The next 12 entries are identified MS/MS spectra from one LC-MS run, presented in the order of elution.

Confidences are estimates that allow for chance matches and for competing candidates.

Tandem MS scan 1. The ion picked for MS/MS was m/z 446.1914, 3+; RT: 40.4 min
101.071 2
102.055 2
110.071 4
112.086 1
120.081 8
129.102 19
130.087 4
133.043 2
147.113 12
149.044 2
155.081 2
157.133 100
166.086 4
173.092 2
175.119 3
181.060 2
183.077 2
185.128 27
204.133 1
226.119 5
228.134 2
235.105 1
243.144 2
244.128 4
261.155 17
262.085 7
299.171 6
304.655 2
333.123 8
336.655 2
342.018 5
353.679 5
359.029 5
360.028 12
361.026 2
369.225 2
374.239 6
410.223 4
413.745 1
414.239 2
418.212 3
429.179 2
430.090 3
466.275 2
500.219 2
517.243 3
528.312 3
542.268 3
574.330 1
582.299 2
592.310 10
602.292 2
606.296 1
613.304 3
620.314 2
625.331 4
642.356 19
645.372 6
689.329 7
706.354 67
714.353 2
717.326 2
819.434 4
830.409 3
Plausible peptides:
- EADFC[+57.0215]TATEHR, probability 0.90
Share of listed intensity explained: 7%
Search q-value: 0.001
Precursor neutral mass: 1335.552 Da
Order not fixed by the main ion series: E1-C5, T8-H10
Ions assigned: 102.055 = a1+, 110.071 = immonium H, 112.086 = immonium R-NH3, 120.081 = immonium F, 133.043 = immonium C(cam), 173.092 = a2+, 175.119 = y1+, 183.077 = b2-H2O+, 429.179 = y7-NH3++, 542.268 = y4+, 613.304 = y5+, 714.353 = y6+
Probably mixed in: ALNM[+15.9949]AINK (2+, m/z 445.74): 147.113 = y1+, 185.128 = b2+, 261.155 = y2+, 299.171 = b3+, 374.239 = y3+, 517.243 = b5+, 592.310 = y5+, 706.354 = y6+, 819.434 = y7+

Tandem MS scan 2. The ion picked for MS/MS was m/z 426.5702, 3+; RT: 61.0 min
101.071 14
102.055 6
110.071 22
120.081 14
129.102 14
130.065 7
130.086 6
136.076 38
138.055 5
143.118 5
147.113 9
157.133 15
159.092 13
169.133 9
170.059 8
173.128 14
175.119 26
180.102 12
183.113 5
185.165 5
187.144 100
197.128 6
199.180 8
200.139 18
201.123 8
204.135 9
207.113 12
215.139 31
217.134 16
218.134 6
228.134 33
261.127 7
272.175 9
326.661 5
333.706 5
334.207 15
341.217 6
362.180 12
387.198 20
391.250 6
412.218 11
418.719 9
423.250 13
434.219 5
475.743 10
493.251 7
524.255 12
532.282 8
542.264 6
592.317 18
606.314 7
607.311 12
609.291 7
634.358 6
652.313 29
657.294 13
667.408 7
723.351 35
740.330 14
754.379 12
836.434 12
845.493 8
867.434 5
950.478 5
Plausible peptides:
- TLINLAGAHPDR, probability 0.99
Share of listed intensity explained: 47%
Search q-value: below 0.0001
Precursor neutral mass: 1276.689 Da
Order not fixed by the main ion series: T1-L2, G7-A8, P10-D11
Ions assigned: 110.071 = immonium H, 175.119 = y1+, 187.144 = a2+, 197.128 = b2-H2O+, 200.139 = internal IN-CO, 215.139 = b2+, 228.134 = internal IN, 326.661 = y6++, 341.217 = internal LIN, 362.180 = y7++, 387.198 = y3+, 418.719 = y8++, 475.743 = y9++, 524.255 = y4+, 532.282 = y10++, 652.313 = y6+, 723.351 = y7+, 836.434 = y8+, 950.478 = y9+

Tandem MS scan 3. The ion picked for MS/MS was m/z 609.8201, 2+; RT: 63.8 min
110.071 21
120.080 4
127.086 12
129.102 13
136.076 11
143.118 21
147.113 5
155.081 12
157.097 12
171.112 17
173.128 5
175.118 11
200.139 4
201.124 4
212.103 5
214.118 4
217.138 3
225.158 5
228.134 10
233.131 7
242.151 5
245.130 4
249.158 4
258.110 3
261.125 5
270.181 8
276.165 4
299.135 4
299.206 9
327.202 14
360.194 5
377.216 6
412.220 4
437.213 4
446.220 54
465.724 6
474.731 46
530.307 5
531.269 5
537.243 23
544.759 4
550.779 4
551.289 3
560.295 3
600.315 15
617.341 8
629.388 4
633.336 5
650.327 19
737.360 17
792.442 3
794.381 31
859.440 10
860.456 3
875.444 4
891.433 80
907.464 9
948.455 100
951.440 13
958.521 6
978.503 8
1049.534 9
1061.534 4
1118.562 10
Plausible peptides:
- VGIGPGSIC[+57.0215]TTR at M+1, probability 0.90
Share of listed intensity explained: 71%
Precursor neutral mass: 1217.626 Da (M+1 peak)
Order not fixed by the main ion series: none
Ions assigned: 127.086 = internal GP-CO, 129.102 = a2+, 155.081 = internal GP, 157.097 = b2+, 173.128 = internal SI-CO, 175.118 = y1+, 201.124 = internal SI, 212.103 = internal GPG, 228.134 = internal GIG, 270.181 = b3+, 276.165 = y2+, 299.135 = internal GPGS, 299.206 = a4+, 327.202 = b4+, 377.216 = y3+, 437.213 = y8-H2O++, 446.220 = y8++, 465.724 = y9-H2O++, 474.731 = y9++, 531.269 = y10++, 537.243 = y4+, 550.779 = y11-H2O++, 600.315 = precursor-H2O++, 650.327 = y5+, 737.360 = y6+, 794.381 = y7+, 891.433 = y8+, 948.455 = y9+, 1061.534 = y10+, 1118.562 = y11+
Probably mixed in: AVAADYVGQGIR (2+, m/z 610.32): 171.112 = b2+, 242.151 = b3+, 530.307 = y5+, 907.464 = y8+, 978.503 = y9+, 1049.534 = y10+

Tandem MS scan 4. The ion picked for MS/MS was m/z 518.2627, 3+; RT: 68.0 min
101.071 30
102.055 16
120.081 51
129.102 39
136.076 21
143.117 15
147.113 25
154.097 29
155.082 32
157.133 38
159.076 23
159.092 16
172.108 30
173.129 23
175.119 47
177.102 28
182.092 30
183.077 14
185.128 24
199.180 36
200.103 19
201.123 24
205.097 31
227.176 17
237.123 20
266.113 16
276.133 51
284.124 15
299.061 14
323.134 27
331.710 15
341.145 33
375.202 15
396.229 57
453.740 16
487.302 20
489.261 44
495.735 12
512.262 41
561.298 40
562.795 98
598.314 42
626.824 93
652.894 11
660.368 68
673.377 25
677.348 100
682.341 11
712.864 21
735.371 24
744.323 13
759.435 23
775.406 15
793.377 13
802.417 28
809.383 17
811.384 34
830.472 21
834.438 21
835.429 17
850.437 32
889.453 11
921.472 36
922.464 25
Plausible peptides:
- QATGAFADEAFIRR, probability 0.90
Share of listed intensity explained: 48%
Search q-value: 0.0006
Precursor neutral mass: 1551.766 Da
Order not fixed by the main ion series: A10-R13
Ions assigned: 101.071 = a1+, 102.055 = immonium E, 120.081 = immonium F, 159.076 = internal TG, 172.108 = a2+, 175.119 = y1+, 182.092 = b2-H2O+, 183.077 = b2-NH3+, 200.103 = b2+, 276.133 = internal GAF, 284.124 = b3-NH3+, 331.710 = y5++, 341.145 = b4-NH3+, 396.229 = y6++, 453.740 = y7++, 489.261 = y8++, 512.262 = precursor-H2O+++, 562.795 = y9++, 598.314 = y10++, 626.824 = y11++, 677.348 = y12++, 712.864 = y13++, 744.323 = b8-H2O+, 889.453 = y7-NH3+

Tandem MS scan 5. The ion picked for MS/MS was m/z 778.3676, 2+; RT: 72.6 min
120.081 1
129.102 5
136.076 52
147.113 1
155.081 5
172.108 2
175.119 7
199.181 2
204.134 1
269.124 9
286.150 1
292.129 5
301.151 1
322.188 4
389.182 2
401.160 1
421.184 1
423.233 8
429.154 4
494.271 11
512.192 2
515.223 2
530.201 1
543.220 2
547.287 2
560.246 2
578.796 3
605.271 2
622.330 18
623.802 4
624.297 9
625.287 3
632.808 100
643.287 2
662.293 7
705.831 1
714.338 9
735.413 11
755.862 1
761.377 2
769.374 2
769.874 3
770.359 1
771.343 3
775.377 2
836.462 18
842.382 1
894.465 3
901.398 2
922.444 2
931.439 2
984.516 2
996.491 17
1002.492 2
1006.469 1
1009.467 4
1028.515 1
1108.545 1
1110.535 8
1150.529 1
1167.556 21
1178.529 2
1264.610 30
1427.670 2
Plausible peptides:
- AGYPGNC[+57.0215]TIQATFR, probability 0.99
Share of listed intensity explained: 84%
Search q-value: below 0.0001
Precursor neutral mass: 1554.721 Da
Order not fixed by the main ion series: A1-G2
Ions assigned: 120.081 = immonium F, 136.076 = immonium Y, 155.081 = internal PG, 175.119 = y1+, 269.124 = internal PGN, 292.129 = b3+, 301.151 = internal QAT, 322.188 = y2+, 389.182 = b4+, 423.233 = y3+, 429.154 = internal PGNC[+57.0215], 494.271 = y4+, 530.201 = internal PGNC[+57.0215]T, 543.220 = b6-NH3+, 560.246 = b6+, 622.330 = y5+, 623.802 = y11-H2O++, 624.297 = y11-NH3++, 632.808 = y11++, 643.287 = internal PGNC[+57.0215]TI, 705.831 = y12-NH3++, 714.338 = y12++, 735.413 = y6+, 836.462 = y7+, 996.491 = y8+, 1110.535 = y9+, 1150.529 = y10-NH3+, 1167.556 = y10+, 1264.610 = y11+, 1427.670 = y12+

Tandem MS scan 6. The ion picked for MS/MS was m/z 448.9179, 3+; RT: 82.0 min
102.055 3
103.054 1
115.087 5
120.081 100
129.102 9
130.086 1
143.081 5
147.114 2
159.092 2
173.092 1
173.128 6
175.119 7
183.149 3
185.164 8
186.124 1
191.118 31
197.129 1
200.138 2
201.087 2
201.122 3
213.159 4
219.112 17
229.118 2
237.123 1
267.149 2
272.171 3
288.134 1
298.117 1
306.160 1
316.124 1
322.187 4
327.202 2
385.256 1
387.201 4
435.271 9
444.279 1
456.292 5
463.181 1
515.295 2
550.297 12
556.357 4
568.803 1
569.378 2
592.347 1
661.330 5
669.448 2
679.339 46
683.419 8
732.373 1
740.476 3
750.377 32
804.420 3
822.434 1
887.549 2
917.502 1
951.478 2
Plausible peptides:
- AAEWFALGVKPR, probability 0.99
Share of listed intensity explained: 36%
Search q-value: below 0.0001
Precursor neutral mass: 1343.732 Da
Order not fixed by the main ion series: E3-W4, G8-K10
Ions assigned: 102.055 = immonium E, 115.087 = a2+, 120.081 = immonium F, 143.081 = b2+, 159.092 = immonium W, 175.119 = y1+, 272.171 = y2+, 444.279 = y8++, 556.357 = y5+, 669.448 = y6+, 740.476 = y7+, 887.549 = y8+
Probably mixed in: FAEDLFR (2+, m/z 449.23): 219.112 = b2+, 322.187 = y2+, 435.271 = y3+, 463.181 = b4+, 550.297 = y4+, 679.339 = y5+, 750.377 = y6+

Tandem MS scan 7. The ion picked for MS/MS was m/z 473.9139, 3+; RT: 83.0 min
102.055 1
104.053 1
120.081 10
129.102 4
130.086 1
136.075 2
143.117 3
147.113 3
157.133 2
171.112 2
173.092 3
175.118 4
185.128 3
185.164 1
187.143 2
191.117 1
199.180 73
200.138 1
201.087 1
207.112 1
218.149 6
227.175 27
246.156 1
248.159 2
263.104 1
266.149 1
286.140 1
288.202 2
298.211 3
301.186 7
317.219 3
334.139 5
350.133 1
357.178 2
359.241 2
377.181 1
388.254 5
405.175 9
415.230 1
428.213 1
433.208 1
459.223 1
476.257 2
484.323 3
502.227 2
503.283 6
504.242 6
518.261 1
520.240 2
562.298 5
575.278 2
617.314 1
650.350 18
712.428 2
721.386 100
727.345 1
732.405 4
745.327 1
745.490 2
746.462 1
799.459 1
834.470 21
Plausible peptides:
- EKFDPAGIFNPGK, probability 0.90
Share of listed intensity explained: 11%
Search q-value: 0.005
Precursor neutral mass: 1418.720 Da
Order not fixed by the main ion series: E1-D4, P5-A6, G7-I8, P11-G12
Ions assigned: 102.055 = a1+, 120.081 = immonium F, 129.102 = y1-H2O+, 130.086 = y1-NH3+, 147.113 = y1+, 301.186 = y3+, 415.230 = y4+, 502.227 = b4-H2O+, 520.240 = b4+, 562.298 = y5+, 727.345 = b7-H2O+, 732.405 = y7+
Probably mixed in: LLAFDAVAK (2+, m/z 474.28): 218.149 = y2+, 227.175 = b2+, 298.211 = b3+, 317.219 = y3+, 388.254 = y4+, 503.283 = y5+, 650.350 = y6+, 721.386 = y7+, 834.470 = y8+

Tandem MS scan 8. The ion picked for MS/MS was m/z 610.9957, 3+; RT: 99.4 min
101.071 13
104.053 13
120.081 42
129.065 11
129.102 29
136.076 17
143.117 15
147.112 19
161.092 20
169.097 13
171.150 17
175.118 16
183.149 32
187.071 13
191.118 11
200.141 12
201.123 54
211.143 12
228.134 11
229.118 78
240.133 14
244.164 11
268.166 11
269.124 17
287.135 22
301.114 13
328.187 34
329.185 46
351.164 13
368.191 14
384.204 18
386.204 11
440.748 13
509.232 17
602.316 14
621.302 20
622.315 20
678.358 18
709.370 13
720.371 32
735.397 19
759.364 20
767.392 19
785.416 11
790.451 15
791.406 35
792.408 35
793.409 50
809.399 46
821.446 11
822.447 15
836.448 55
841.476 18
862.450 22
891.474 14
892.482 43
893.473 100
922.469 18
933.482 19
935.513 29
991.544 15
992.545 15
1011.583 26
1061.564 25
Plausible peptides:
- QVSLAQASLAAAVQQM[+15.9949]AK, probability 0.85
Share of listed intensity explained: 24%
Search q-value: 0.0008
Precursor neutral mass: 1829.965 Da
Order not fixed by the main ion series: Q1-V2, S3-S8, Q14-A17
Ions assigned: 101.071 = a1+, 104.053 = immonium M, 129.102 = y1-H2O+, 147.112 = y1+, 200.141 = a2+, 201.123 = y2-NH3+, 228.134 = b2+, 269.124 = internal QAS-H2O, 287.135 = internal QAS, 621.302 = y5+, 720.371 = y6+, 785.416 = b8+, 791.406 = y7+, 792.408 = y7+ iso1, 862.450 = y8+, 933.482 = y9+

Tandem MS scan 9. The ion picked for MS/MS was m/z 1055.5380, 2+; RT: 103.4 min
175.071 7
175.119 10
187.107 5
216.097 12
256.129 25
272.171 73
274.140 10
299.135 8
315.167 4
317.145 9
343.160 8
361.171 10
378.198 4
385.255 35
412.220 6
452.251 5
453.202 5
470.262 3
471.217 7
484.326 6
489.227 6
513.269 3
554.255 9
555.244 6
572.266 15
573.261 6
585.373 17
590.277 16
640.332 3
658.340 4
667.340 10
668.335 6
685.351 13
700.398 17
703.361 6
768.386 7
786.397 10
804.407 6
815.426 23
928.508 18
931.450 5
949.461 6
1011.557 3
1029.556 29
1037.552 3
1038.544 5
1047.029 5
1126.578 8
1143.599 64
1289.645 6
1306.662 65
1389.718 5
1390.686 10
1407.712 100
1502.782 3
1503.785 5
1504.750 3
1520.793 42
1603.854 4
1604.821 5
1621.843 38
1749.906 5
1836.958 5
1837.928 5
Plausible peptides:
- SSVSQTLTYNTLDDTVLPR, probability 0.99
Share of listed intensity explained: 87%
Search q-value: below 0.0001
Precursor neutral mass: 2109.061 Da
Order not fixed by the main ion series: none
Ions assigned: 175.071 = b2+, 175.119 = y1+, 187.107 = internal SV, 216.097 = internal SQ, 256.129 = b3-H2O+, 272.171 = y2+, 274.140 = b3+, 299.135 = internal SQT-H2O, 315.167 = internal VSQ, 317.145 = internal SQT, 343.160 = b4-H2O+, 361.171 = b4+, 385.255 = y3+, 471.217 = b5-H2O+, 484.326 = y4+, 489.227 = b5+, 572.266 = b6-H2O+, 585.373 = y5+, 590.277 = b6+, 685.351 = b7-H2O+, 700.398 = y6+, 703.361 = b7+, 786.397 = b8-H2O+, 804.407 = b8+, 815.426 = y7+, 928.508 = y8+, 949.461 = b9-H2O+, 1029.556 = y9+, 1047.029 = precursor-NH3++, 1126.578 = y10-NH3+, 1143.599 = y10+, 1289.645 = y11-NH3+, 1306.662 = y11+, 1390.686 = y12-NH3+, 1407.712 = y12+, 1502.782 = y13-H2O+, 1503.785 = y13-H2O+ iso1, 1520.793 = y13+, 1604.821 = y14-NH3+, 1621.843 = y14+, 1749.906 = y15+

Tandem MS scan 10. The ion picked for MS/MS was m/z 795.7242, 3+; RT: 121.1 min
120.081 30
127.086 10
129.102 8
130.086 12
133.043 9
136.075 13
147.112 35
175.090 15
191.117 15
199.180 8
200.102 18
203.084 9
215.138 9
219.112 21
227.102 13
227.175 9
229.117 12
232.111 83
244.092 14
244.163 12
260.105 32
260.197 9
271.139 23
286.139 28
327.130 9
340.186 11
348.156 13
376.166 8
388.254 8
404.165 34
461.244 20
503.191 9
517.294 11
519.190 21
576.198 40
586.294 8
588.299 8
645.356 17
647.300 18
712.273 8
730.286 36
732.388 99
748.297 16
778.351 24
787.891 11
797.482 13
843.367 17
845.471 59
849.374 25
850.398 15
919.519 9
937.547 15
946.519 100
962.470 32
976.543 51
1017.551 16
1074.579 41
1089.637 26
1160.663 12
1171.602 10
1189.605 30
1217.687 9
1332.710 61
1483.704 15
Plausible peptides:
- AQALGFDFGTTNTVLAMADGGATR, probability 0.90
Share of listed intensity explained: 15%
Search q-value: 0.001
Precursor neutral mass: 2384.151 Da
Order not fixed by the main ion series: A1-Q2, L4-F6, D7-F8, G9-V14, A18-D19, G20-R24
Ions assigned: 120.081 = immonium F, 200.102 = b2+, 271.139 = b3+, 461.244 = y5+, 588.299 = b6+, 647.300 = y7+, 778.351 = y8+, 849.374 = y9+, 850.398 = b8+, 962.470 = y10+
Probably mixed in: C[+57.0215]VDGALGAELLQAFK (2+, m/z 796.41): 147.112 = y1+, 260.105 = b2+, 503.191 = b5+, 919.519 = y8+, 976.543 = y9+, 1160.663 = y11+, 1217.687 = y12+, 1332.710 = y13+

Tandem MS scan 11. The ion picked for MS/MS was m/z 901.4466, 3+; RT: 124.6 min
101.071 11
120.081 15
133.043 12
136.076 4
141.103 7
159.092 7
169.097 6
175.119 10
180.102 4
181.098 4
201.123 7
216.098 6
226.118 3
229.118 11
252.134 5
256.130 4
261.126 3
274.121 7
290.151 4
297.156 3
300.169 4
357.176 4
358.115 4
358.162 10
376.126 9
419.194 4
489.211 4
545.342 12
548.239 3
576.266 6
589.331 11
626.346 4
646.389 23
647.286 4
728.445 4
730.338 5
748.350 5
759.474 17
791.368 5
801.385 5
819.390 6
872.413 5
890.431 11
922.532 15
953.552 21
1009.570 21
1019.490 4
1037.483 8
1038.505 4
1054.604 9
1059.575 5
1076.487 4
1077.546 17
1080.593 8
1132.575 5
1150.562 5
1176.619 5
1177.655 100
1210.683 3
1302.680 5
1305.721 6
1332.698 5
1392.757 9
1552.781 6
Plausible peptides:
- VEEFAATAAFLC[+57.0215]SQPASYITGSLIR, probability 0.90
Share of listed intensity explained: 76%
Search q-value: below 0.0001
Precursor neutral mass: 2701.318 Da
Order not fixed by the main ion series: V1-E2, F4-A5, A6-T7, G21-I24
Ions assigned: 101.071 = immonium Q, 120.081 = immonium F, 133.043 = immonium C(cam), 136.076 = immonium Y, 141.103 = internal PA-CO, 169.097 = internal PA, 175.119 = y1+, 201.123 = a2+, 216.098 = internal SQ, 226.118 = internal QP, 229.118 = b2+, 256.130 = internal PAS, 274.121 = internal LC[+57.0215], 290.151 = internal FAA, 297.156 = internal QPA, 358.115 = internal C[+57.0215]SQ-H2O, 358.162 = b3+, 376.126 = internal C[+57.0215]SQ, 419.194 = internal EFAA, 489.211 = internal LC[+57.0215]SQ, 545.342 = y5+, 576.266 = b5+, 589.331 = y11++, 646.389 = y6+, 730.338 = b7-H2O+, 748.350 = b7+, 759.474 = y7+, 801.385 = b8-H2O+, 819.390 = b8+, 872.413 = b9-H2O+, 890.431 = b9+, 922.532 = y8+, 1009.570 = y9+, 1019.490 = b10-H2O+, 1037.483 = b10+, 1080.593 = y10+, 1132.575 = b11-H2O+, 1177.655 = y11+, 1305.721 = y12+, 1392.757 = y13+, 1552.781 = y14+

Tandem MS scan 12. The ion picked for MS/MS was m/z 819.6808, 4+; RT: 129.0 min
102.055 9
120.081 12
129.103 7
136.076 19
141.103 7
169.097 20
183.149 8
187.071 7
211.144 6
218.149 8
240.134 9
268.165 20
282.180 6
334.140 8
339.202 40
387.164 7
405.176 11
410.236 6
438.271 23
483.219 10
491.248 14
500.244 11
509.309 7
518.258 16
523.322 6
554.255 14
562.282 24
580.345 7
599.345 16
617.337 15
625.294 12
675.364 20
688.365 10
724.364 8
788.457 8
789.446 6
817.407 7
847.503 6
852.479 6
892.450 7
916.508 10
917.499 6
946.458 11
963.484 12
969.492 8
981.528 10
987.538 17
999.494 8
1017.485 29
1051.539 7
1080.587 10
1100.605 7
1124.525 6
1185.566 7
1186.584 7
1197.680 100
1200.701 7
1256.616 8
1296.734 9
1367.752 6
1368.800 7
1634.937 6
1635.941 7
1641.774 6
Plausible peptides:
- EGFAIVAEEAPAAGGEAAPAVAVPIAQLLASADAK, probability 0.99
Share of listed intensity explained: 76%
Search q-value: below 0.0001
Precursor neutral mass: 3274.694 Da
Order not fixed by the main ion series: E1-G2, P11-A12, G14-A18, P19-A22, P24-I25, S31-D33, A34-K35
Ions assigned: 102.055 = a1+, 120.081 = immonium F, 129.103 = y1-H2O+, 141.103 = internal AP-CO, 169.097 = internal AP, 183.149 = internal PI-CO, 187.071 = b2+, 211.144 = internal PI, 218.149 = y2+, 240.134 = internal APA, 268.165 = internal PAV, 282.180 = internal PIA, 334.140 = b3+, 339.202 = internal APAV, 387.164 = b4-H2O+, 405.176 = b4+, 410.236 = internal PIAQ, 438.271 = internal PAVAV, 483.219 = internal PAAGGE, 491.248 = y5+, 500.244 = b5-H2O+, 518.258 = b5+, 523.322 = internal PIAQL, 562.282 = y6+, 599.345 = y12++, 617.337 = b6+, 675.364 = y7+, 688.365 = b7+, 788.457 = y8+, 817.407 = b8+, 916.508 = y9+, 946.458 = b9+, 987.538 = y10+, 999.494 = b10-H2O+, 1017.485 = b10+, 1185.566 = b12+, 1197.680 = y12+, 1256.616 = b13+, 1296.734 = y13+, 1634.937 = y17+, 1635.941 = y17+ iso1, 1641.774 = b18+

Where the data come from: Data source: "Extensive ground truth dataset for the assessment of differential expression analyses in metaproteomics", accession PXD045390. The peptides result from digestion with trypsin. Instrument: Orbitrap Exploris 480, HCD.